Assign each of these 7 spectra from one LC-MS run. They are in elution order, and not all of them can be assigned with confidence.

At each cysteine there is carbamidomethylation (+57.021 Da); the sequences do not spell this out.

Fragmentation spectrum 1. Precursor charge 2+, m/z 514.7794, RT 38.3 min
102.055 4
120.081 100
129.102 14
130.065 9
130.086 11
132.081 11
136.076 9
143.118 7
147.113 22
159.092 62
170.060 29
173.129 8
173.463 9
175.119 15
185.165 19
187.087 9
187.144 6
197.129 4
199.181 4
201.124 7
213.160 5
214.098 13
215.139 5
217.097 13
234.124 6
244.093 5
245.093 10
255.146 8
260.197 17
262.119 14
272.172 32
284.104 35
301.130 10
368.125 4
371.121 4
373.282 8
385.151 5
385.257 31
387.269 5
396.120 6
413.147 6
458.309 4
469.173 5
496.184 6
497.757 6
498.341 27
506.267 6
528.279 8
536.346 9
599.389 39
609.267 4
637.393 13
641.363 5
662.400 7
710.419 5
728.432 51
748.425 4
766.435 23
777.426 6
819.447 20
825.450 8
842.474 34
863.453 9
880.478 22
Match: WNETILPR - confident, 99%
Modified residues: none
Assignments: [(175.119, "y(1)"), (272.172, "y(2)"), (385.257, "y(3)"), (498.341, "y(4)"), (599.389, "y(5)"), (728.432, "y(6)"), (842.474, "y(7)"), (301.130, "b(2)"), (255.146, "y(2)-NH3"), (710.419, "y(6)-H2O"), (825.450, "y(7)-NH3"), (284.104, "b(2)-NH3"), (413.147, "b(3)-NH3"), (506.267, "parent-NH3²⁺"), (187.144, "internal-TI-CO"), (197.129, "internal-TI-H2O"), (215.139, "internal-TI"), (244.093, "internal-NE"), (102.055, "imm E"), (159.092, "imm W")]

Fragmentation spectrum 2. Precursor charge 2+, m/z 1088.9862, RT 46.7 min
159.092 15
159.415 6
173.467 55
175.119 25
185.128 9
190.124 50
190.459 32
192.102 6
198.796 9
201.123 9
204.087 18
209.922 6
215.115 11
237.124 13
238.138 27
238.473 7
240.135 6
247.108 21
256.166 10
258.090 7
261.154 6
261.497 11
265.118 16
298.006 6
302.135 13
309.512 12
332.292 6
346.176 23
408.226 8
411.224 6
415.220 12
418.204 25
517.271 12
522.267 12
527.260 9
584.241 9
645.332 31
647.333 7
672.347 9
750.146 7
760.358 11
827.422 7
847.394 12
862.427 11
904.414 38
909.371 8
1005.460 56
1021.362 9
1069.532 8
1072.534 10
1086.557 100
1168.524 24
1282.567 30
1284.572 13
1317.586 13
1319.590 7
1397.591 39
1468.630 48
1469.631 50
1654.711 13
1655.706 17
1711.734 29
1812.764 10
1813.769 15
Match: YTVTGWADNYTGSDQVNER via the M+1 peak - confident, 99%
Modified residues: none
Assignments: [(175.119, "y(1)"), (418.204, "y(3)"), (517.271, "y(4)"), (645.332, "y(5)"), (760.358, "y(6)"), (847.394, "y(7)"), (904.414, "y(8)"), (1005.460, "y(9)"), (1168.524, "y(10)"), (1282.567, "y(11)"), (1397.591, "y(12)"), (1468.630, "y(13)"), (1654.711, "y(14)"), (1711.734, "y(15)"), (1812.764, "y(16)"), (265.118, "b(2)"), (247.108, "b(2)-H2O"), (346.176, "b(3)-H2O"), (237.124, "a(2)"), (201.123, "internal-TV"), (159.092, "imm W"), (1469.631, "y(13)+i"), (1655.706, "y(14)+i"), (1813.769, "y(16)+i")]

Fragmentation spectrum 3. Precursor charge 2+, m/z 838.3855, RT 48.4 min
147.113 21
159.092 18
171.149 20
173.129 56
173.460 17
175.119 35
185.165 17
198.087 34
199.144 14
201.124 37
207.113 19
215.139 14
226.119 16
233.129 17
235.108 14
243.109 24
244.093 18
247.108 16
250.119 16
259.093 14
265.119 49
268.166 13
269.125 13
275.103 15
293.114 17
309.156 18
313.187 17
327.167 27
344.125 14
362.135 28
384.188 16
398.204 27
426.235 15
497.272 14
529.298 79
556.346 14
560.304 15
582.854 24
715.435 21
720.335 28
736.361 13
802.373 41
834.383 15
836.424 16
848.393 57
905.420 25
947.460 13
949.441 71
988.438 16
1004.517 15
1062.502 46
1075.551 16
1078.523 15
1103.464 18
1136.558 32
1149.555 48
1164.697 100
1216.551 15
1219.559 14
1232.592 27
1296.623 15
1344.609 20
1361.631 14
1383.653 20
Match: AN(deam)GAEGIDDEMINGIR - tentative, 60%
Assignments: [(175.119, "y(1)"), (947.460, "y(8)"), (1232.592, "y(11)"), (1361.631, "y(12)"), (244.093, "b(3)"), (1344.609, "y(12)-NH3")]

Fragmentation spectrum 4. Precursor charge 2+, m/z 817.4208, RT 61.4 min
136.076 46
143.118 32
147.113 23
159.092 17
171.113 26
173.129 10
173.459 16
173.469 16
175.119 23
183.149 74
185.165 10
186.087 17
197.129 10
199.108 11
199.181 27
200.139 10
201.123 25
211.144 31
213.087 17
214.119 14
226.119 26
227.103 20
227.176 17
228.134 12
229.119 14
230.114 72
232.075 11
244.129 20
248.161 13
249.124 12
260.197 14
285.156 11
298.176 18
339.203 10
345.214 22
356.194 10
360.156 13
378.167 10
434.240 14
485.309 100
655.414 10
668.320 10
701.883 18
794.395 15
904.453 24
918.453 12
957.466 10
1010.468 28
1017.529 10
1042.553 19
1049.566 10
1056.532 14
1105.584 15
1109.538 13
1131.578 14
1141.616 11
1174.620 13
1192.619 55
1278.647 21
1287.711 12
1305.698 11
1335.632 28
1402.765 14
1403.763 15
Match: AVGQFNINNLEWTK - confident, 99%
Modified residues: none
Assignments: [(147.113, "y(1)"), (248.161, "y(2)"), (434.240, "y(3)"), (904.453, "y(7)"), (1017.529, "y(8)"), (1131.578, "y(9)"), (1278.647, "y(10)"), (171.113, "b(2)"), (228.134, "b(3)"), (356.194, "b(4)"), (143.118, "a(2)"), (200.139, "a(3)"), (159.092, "imm W")]

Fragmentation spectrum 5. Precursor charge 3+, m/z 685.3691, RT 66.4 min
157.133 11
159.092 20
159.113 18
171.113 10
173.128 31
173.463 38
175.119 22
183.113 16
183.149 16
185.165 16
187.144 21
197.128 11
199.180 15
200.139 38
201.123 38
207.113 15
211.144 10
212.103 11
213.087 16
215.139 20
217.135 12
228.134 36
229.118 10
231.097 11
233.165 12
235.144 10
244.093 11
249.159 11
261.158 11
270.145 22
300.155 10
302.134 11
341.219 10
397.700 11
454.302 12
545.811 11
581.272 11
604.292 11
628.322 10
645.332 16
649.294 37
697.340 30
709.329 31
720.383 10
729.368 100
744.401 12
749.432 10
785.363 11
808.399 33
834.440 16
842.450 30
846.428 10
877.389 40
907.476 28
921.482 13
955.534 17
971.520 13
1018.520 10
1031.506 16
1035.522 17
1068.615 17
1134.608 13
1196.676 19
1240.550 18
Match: LSSVDINEGALLLPHFNSK - fairly confident, 90%
Modified residues: none
Assignments: [(842.450, "y(7)"), (955.534, "y(8)"), (1068.615, "y(9)"), (1196.676, "y(11)"), (720.383, "y(13)²⁺"), (834.440, "y(15)²⁺"), (201.123, "b(2)"), (183.113, "b(2)-H2O"), (270.145, "b(3)-H2O"), (173.128, "a(2)"), (302.134, "internal-SVD")]

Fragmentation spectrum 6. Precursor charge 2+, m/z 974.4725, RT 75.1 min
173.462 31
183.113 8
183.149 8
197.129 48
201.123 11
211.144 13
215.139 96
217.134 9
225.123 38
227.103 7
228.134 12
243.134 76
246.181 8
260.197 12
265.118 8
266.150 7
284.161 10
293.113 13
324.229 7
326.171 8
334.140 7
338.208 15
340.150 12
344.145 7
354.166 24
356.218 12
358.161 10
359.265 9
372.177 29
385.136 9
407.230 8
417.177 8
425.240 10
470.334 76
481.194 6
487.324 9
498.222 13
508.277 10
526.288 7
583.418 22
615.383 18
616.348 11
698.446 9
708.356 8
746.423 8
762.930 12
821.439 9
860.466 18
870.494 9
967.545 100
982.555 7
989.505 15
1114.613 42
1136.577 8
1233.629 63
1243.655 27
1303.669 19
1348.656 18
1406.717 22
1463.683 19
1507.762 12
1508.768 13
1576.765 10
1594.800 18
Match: EVELEDPFQ(deam)NMGAQLVK - fairly confident, 95%
Modified residues: deamidation on Q9
Assignments: [(246.181, "y(2)"), (359.265, "y(3)"), (487.324, "y(4)"), (615.383, "y(6)"), (746.423, "y(7)"), (860.466, "y(8)"), (989.505, "y(9)"), (1136.577, "y(10)"), (1233.629, "y(11)"), (1348.656, "y(12)"), (358.161, "b(3)"), (340.150, "b(3)-H2O"), (201.123, "a(2)")]

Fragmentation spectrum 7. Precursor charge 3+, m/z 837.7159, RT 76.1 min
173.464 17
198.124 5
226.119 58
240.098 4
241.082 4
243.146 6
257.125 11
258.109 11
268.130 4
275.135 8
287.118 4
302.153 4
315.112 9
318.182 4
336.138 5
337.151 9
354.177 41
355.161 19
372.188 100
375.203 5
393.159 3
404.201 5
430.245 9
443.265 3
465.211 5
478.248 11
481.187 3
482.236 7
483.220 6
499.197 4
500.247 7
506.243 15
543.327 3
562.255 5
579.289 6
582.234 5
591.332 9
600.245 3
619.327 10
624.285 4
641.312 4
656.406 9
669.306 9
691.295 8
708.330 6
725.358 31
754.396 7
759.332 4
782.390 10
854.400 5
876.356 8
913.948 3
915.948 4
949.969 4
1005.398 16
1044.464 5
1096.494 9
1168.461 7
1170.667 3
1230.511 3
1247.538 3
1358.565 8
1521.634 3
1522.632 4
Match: GIFGMIYPGCPSTFEEPQQPQQ - confident, 99%
Modified residues: only the fixed ones
Assignments: [(275.135, "y(2)"), (372.188, "y(3)"), (500.247, "y(4)"), (725.358, "y(6)"), (854.400, "y(7)"), (318.182, "b(3)"), (375.203, "b(4)"), (506.243, "b(5)"), (619.327, "b(6)"), (782.390, "b(7)"), (1096.494, "b(10)"), (257.125, "y(2)-H2O"), (258.109, "y(2)-NH3"), (354.177, "y(3)-H2O"), (355.161, "y(3)-NH3"), (482.236, "y(4)-H2O"), (483.220, "y(4)-NH3"), (708.330, "y(6)-NH3"), (478.248, "a(5)"), (591.332, "a(6)"), (754.396, "a(7)"), (302.153, "internal-GMI"), (315.112, "internal-PGC"), (336.138, "internal-FGM"), (499.197, "internal-PGCPS"), (562.255, "internal-PSTFE"), (579.289, "internal-PQQPQ"), (600.245, "internal-PGCPST"), (691.295, "internal-PSTFEE")]

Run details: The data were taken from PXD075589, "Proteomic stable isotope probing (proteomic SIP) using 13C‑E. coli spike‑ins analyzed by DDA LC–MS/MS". Conditions of this sample: organism: mouse gut microbiome with Escherichia coli spike-in; material: feces peptides spiked with E. coli peptides; treatment: 13C-labeled E. coli peptide spike-in; dose: 2 atom% 13C. The digestion used trypsin. Run on Orbitrap Fusion, fragmented with HCD.